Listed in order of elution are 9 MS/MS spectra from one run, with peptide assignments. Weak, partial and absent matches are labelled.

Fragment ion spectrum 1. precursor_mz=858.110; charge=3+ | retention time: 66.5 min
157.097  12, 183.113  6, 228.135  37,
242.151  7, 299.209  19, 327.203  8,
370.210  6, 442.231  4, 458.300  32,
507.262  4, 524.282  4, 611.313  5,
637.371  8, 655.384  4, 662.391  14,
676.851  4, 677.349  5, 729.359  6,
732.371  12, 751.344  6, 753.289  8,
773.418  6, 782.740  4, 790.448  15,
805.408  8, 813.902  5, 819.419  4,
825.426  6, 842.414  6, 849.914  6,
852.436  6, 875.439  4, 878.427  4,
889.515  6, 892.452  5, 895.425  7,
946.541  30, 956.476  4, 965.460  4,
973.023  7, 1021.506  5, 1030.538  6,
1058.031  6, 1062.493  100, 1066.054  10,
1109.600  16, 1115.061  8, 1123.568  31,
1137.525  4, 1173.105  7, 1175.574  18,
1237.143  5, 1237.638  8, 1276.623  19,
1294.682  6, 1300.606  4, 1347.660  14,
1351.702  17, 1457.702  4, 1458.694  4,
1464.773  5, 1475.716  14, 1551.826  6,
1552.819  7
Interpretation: VGAVN[Deamidated]ADKHQSLGGQYGVQGFPTIK [99%]
Protein match: Protein disulfide-isomerase A6 (Pdia6, Q922R8); Observed mass: 2571.308 Da
Annotation: y4 = 458.30, y6 = 662.39, y7 = 790.45, y8 = 889.52, y9 = 946.54, y10 = 1109.60, y12 = 1294.68, y13 = 1351.70, y14 = 1464.77, y15 = 1551.83, y18++ = 973.02, y19++ = 1030.54, y20++ = 1066.05, y21++ = 1123.57, y22++ = 1173.11, y24++ = 1237.14, b2 = 157.10, b3 = 228.14, b4 = 327.20, b5 = 442.23, b10 = 1021.51, b12++ = 611.31, b15++ = 732.37, b16++ = 813.90, b17++ = 842.41, b21++ = 1058.03, y7-NH3 = 773.42, y21-NH3++ = 1115.06, b9-H2O = 875.44, a4 = 299.21, precursor-NH3+++ = 852.44, y24++ M+1 = 1237.64, y15 M+1 = 1552.82

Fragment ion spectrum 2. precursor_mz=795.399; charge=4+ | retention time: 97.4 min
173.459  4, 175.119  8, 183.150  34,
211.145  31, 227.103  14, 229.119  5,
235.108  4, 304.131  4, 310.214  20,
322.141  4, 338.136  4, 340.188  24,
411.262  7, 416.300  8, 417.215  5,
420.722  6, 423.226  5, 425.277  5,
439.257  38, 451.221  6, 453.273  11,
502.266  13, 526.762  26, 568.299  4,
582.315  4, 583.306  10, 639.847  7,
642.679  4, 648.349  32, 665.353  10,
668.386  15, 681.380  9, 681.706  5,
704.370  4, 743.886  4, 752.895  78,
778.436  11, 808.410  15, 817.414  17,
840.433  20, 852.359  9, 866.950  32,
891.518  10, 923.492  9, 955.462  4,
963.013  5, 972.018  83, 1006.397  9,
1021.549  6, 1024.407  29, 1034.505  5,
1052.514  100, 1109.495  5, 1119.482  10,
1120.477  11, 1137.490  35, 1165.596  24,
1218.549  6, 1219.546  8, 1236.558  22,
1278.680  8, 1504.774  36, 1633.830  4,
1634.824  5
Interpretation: YASIC[+58.0055]QQN[+0.9840]GIVPIVEPEILPDGDHDLKR [85%]
Observed mass: 3177.567 Da
Annotation: y1 = 175.12, y3 = 416.30, y5 = 668.39, y7 = 840.43, y7++ = 420.72, y8 = 955.46, y9 = 1052.51, y9++ = 526.76, y10 = 1165.60, y10++ = 583.31, y11 = 1278.68, y11++ = 639.85, y12++ = 704.37, y13 = 1504.77, y13++ = 752.90, y13+++ = 502.27, y14 = 1633.83, y14++ = 817.41, y15++ = 866.95, y16++ = 923.49, y17++ = 972.02, y17+++ = 648.35, y18++ = 1021.55, b2 = 235.11, b3 = 322.14, b7 = 852.36, b9 = 1024.41, b10 = 1137.49, b11 = 1236.56, y9-H2O = 1034.51, y13-H2O++ = 743.89, y14-H2O++ = 808.41, y17-H2O++ = 963.01, b3-H2O = 304.13, b4-H2O = 417.22, b9-H2O = 1006.40, b10-H2O = 1119.48, b11-H2O = 1218.55, a10 = 1109.50, PI-CO internal = 183.15, PI internal = 211.15, EP internal = 227.10, VE internal = 229.12, IVP internal = 310.21, PEI internal = 340.19, PIVE internal = 439.26, PEIL internal = 453.27, PIVEPE internal = 665.35, b10-H2O M+1 = 1120.48, b11-H2O M+1 = 1219.55, y14 M+1 = 1634.82

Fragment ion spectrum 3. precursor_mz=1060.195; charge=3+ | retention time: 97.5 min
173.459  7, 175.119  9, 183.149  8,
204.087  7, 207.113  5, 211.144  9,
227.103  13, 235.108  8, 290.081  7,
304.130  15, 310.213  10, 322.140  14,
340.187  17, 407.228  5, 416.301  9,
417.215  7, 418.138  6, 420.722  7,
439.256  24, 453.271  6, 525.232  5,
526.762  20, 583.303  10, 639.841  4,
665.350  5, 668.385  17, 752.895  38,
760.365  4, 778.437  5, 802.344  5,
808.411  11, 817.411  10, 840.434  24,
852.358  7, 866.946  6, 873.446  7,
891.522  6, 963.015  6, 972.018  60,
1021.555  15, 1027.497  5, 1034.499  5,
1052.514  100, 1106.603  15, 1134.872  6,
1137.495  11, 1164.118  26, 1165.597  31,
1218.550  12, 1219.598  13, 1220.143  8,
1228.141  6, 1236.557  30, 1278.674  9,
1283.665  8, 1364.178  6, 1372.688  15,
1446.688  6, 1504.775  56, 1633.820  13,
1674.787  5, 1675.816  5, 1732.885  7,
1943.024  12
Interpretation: YASIC[+58.0055]QQN[+0.9840]GIVPIVEPEILPDGDHDLKR [90%]
Observed mass: 3177.563 Da
Annotation: y1 = 175.12, y3 = 416.30, y5 = 668.39, y7 = 840.43, y7++ = 420.72, y9 = 1052.51, y9++ = 526.76, y10 = 1165.60, y10++ = 583.30, y11 = 1278.67, y11++ = 639.84, y13 = 1504.78, y13++ = 752.90, y14 = 1633.82, y14++ = 817.41, y15 = 1732.89, y15++ = 866.95, y17 = 1943.02, y17++ = 972.02, y18++ = 1021.56, y20++ = 1106.60, y21++ = 1164.12, y22++ = 1228.14, y24++ = 1372.69, b2 = 235.11, b3 = 322.14, b7 = 852.36, b10 = 1137.50, b11 = 1236.56, b13 = 1446.69, b15 = 1674.79, y9-H2O = 1034.50, y14-H2O++ = 808.41, y17-H2O++ = 963.02, y23-NH3++ = 1283.67, y24-NH3++ = 1364.18, b3-H2O = 304.13, b4-H2O = 417.22, b11-H2O = 1218.55, a2 = 207.11, PI-CO internal = 183.15, PI internal = 211.14, EP internal = 227.10, C[+58.0055]Q internal = 290.08, IVP internal = 310.21, PEI internal = 340.19, C[+58.0055]QQ internal = 418.14, PIVE internal = 439.26, PEIL internal = 453.27, PIVEPE internal = 665.35, b15 M+1 = 1675.82

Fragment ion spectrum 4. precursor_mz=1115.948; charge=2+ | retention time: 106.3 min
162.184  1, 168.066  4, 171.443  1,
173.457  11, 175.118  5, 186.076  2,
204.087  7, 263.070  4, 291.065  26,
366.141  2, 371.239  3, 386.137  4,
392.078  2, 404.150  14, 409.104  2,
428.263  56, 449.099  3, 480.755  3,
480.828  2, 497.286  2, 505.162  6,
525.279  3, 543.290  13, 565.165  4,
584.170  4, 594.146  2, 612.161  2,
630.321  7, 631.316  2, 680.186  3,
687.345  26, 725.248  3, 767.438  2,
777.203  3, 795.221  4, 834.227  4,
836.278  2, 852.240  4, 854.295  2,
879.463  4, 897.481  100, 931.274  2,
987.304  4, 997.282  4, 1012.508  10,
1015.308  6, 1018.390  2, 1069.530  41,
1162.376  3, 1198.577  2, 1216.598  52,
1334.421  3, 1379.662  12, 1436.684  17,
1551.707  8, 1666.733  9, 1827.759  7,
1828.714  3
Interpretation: C[+58.0055]ELC[+58.0055]DDGYFGDPLGSN[+0.9840]GPVR [90%]
Protein match: Laminin subunit gamma-1 (Lamc1, P02468); Observed mass: 2229.881 Da
Annotation: y1 = 175.12, y3 = 371.24, y4 = 428.26, y5 = 543.29, y6 = 630.32, y7 = 687.35, y9 = 897.48, y10 = 1012.51, y11 = 1069.53, y12 = 1216.60, y13 = 1379.66, y14 = 1436.68, y15 = 1551.71, y16 = 1666.73, y17 = 1827.76, b2 = 291.07, b3 = 404.15, b4 = 565.17, b5 = 680.19, b6 = 795.22, b7 = 852.24, b8 = 1015.31, b9 = 1162.38, b11 = 1334.42, y9-H2O = 879.46, y12-H2O = 1198.58, b3-H2O = 386.14, b6-H2O = 777.20, b7-H2O = 834.23, a2 = 263.07, a8 = 987.30, C[+58.0055]DD internal = 392.08, C[+58.0055]DDG internal = 449.10, LC[+58.0055]DD internal = 505.16, y6 M+1 = 631.32

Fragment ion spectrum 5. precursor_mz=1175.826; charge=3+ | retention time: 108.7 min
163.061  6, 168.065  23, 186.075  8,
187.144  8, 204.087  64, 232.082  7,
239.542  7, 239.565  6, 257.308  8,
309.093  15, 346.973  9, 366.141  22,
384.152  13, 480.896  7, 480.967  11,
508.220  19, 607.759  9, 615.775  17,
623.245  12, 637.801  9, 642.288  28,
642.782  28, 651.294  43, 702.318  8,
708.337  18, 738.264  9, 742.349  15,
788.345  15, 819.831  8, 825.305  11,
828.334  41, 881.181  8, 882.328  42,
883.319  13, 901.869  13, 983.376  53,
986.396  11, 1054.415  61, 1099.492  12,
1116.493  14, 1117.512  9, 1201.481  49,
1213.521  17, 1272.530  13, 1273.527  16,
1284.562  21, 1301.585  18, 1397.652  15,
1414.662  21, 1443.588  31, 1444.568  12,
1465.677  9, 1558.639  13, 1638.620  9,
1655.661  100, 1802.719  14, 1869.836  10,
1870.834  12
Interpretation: QTFTGHESDINAIC[+58.0055]FFPN[+0.9840]GNAFATGSDDATC[+58.0055]R via the M+1 peak [80%]; or QTFTGHESDINAIC[+58.0055]FFPNGN[+0.9840]AFATGSDDATC[+58.0055]R via the M+1 peak [10%]
Protein match: Guanine nucleotide-binding protein G(I)/G(S)/G(T) subunit beta-1 (Gnb1, P62874); Observed mass: 3524.456 Da (M+1 peak)
Annotation for the first candidate: y4 = 508.22, y5 = 623.25, y7 = 825.31, y8 = 882.33, y9 = 983.38, y10 = 1054.42, y11 = 1201.48, y12 = 1272.53, y14 = 1443.59, y16 = 1655.66, y16++ = 828.33, y17 = 1802.72, y17++ = 901.87, b10 = 1116.49, b11++ = 615.78, b12 = 1301.59, b12++ = 651.29, b13 = 1414.66, b14++ = 788.35, b16 = 1869.84, y16-NH3 = 1638.62, y16-NH3++ = 819.83, b9-NH3 = 986.40, b11-NH3 = 1213.52, b12-NH3 = 1284.56, b12-H2O++ = 642.29, b12-NH3++ = 642.78, b13-NH3 = 1397.65, C[+58.0055]F internal = 309.09, PN[+0.9840]GN internal = 384.15, y8 M+1 = 883.32, b10 M+1 = 1117.51, y12 M+1 = 1273.53, y14 M+1 = 1444.57, b16 M+1 = 1870.83

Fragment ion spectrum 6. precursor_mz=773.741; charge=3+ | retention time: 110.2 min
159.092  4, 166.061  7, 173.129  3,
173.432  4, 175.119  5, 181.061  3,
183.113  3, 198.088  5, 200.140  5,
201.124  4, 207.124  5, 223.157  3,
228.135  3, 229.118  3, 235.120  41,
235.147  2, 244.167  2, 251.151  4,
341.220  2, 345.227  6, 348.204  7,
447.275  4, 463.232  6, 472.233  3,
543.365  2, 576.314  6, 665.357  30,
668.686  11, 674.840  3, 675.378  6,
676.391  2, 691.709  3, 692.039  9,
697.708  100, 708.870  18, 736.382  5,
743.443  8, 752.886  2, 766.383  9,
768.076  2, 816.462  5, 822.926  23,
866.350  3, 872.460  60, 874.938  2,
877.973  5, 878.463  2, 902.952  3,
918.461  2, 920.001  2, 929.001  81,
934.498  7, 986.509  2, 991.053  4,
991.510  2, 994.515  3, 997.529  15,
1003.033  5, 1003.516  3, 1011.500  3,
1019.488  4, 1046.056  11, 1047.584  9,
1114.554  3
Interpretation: LDPHLVLDQLRC[+58.0055]N[+0.9840]GVLEGIR [90%]
Observed mass: 2318.201 Da
Annotation: y1 = 175.12, y3 = 345.23, y7 = 743.44, y9 = 1019.49, y12++ = 708.87, y13++ = 766.38, y14++ = 822.93, y15++ = 872.46, y16++ = 929.00, y17++ = 997.53, y17+++ = 665.36, y18++ = 1046.06, y18+++ = 697.71, b2 = 229.12, b4 = 463.23, b5 = 576.31, b6 = 675.38, y16-H2O++ = 920.00, a2 = 201.12, precursor-NH3+++ = 768.08, PH-CO internal = 207.12, HL-CO internal = 223.16, PH internal = 235.12, HL internal = 251.15, PHL internal = 348.20, PHLV internal = 447.28, b6 M+1 = 676.39

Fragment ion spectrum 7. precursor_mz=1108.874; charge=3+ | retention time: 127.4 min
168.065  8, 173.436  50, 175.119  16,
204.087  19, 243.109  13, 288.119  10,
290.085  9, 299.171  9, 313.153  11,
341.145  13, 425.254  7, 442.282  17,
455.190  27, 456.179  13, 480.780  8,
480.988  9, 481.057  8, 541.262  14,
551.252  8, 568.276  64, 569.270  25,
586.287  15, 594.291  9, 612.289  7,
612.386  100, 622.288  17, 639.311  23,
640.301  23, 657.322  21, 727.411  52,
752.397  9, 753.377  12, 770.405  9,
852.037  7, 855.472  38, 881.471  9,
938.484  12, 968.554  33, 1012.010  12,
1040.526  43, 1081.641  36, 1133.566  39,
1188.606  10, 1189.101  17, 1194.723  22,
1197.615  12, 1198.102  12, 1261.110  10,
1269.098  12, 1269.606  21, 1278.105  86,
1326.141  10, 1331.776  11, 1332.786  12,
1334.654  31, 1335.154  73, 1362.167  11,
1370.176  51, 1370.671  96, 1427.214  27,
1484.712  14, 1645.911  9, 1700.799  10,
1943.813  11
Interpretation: ETGANLAIC[+58.0055]QWGFDDEANHLLLQN[+0.9840]GLPAVR [90%]
Protein match: T-complex protein 1 subunit epsilon (Cct5, P80316); Observed mass: 3323.600 Da
Annotation: y1 = 175.12, y4 = 442.28, y6 = 612.39, y7 = 727.41, y8 = 855.47, y9 = 968.55, y10 = 1081.64, y11 = 1194.72, y12 = 1331.78, y15 = 1645.91, y17++ = 938.48, y18++ = 1012.01, y19++ = 1040.53, y20++ = 1133.57, y21++ = 1197.62, y22++ = 1278.11, y23++ = 1334.65, y24++ = 1370.18, b3 = 288.12, b6 = 586.29, b7 = 657.32, b8 = 770.41, y4-NH3 = 425.25, y21-H2O++ = 1188.61, y21-NH3++ = 1189.10, y22-H2O++ = 1269.10, y22-NH3++ = 1269.61, y23-NH3++ = 1326.14, b4-H2O = 341.15, b5-H2O = 455.19, b5-NH3 = 456.18, b6-H2O = 568.28, b7-H2O = 639.31, b7-NH3 = 640.30, b8-H2O = 752.40, b8-NH3 = 753.38, GAN internal = 243.11, C[+58.0055]Q internal = 290.09, ANL internal = 299.17, b6-H2O M+1 = 569.27, y21++ M+1 = 1198.10, y12 M+1 = 1332.79, y23++ M+1 = 1335.15, y24++ M+1 = 1370.67

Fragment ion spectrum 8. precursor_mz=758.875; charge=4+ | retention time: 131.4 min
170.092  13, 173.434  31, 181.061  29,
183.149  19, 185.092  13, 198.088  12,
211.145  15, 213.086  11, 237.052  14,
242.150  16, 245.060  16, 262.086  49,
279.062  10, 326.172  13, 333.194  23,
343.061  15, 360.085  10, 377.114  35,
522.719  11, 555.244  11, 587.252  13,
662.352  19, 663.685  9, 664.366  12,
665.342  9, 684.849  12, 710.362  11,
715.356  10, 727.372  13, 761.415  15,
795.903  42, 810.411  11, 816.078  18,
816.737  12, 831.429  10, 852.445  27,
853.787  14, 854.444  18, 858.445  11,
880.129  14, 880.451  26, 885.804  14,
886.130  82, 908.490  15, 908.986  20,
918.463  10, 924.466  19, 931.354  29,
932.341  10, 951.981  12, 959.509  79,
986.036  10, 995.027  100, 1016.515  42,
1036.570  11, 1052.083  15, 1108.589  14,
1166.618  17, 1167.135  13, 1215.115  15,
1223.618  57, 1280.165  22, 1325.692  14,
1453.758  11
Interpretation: NM[Oxidation]DPLN[Deamidated]DNIATLLHQSSDKFVSELWK [60%]; or NM[Oxidation]DPLNDN[Deamidated]IATLLHQSSDKFVSELWK [30%]
Too few site-determining ions to place the modification firmly.
Protein match: Myosin-9 (Myh9, Q8VDD5); Observed mass: 3031.471 Da
Annotation for the first candidate: y2 = 333.19, y5 = 662.35, y6 = 761.42, y7 = 908.49, y11 = 1325.69, y12++ = 727.37, y13++ = 795.90, y14++ = 852.45, y15++ = 908.99, y16++ = 959.51, y17++ = 995.03, y17+++ = 663.69, y19++ = 1108.59, y21++ = 1223.62, y21+++ = 816.08, y22++ = 1280.17, y22+++ = 853.79, y23+++ = 886.13, y24+++ = 924.47, b2 = 262.09, b3 = 377.11, b5 = 587.25, b8 = 931.35, y17-H2O++ = 986.04, y21-NH3++ = 1215.12, b2-CH4SO = 198.09, b2-NH3 = 245.06, b3-NH3 = 360.09, PL-CO internal = 183.15, DP-CO internal = 185.09, PL internal = 211.15, DP internal = 213.09, DPL internal = 326.17, PLN[Deamidated]DN internal = 555.24

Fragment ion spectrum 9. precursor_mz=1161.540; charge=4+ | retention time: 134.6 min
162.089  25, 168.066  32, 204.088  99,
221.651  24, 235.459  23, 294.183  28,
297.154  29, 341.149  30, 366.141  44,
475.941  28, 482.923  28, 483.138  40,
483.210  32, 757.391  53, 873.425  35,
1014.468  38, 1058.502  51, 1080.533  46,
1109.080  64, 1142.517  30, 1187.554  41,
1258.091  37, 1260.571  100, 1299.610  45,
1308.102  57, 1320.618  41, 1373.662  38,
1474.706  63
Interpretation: GLATFC[+58.0055]LDKEALKDEYDDLSDLTPAQQETLSDWDSQFTFK via the M+1 peak [60%]
Observed mass: 4642.131 Da (M+1 peak)
Annotation: y2 = 294.18, y6 = 757.39, y8 = 1058.50, y10 = 1260.57, y11 = 1373.66, y12 = 1474.71, y17++ = 1014.47, b12 = 1320.62, b23++ = 1308.10, b23-NH3++ = 1299.61, PAQ internal = 297.15

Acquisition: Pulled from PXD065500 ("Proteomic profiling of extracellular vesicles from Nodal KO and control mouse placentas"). This sample is of Mus musculus origin. Sample details: material: placental extracellular vesicles; time: embryonic day 10.5; extract: size exclusion chromatography EVs, gel band. The protease used was trypsin. Spectra were acquired on Orbitrap Fusion.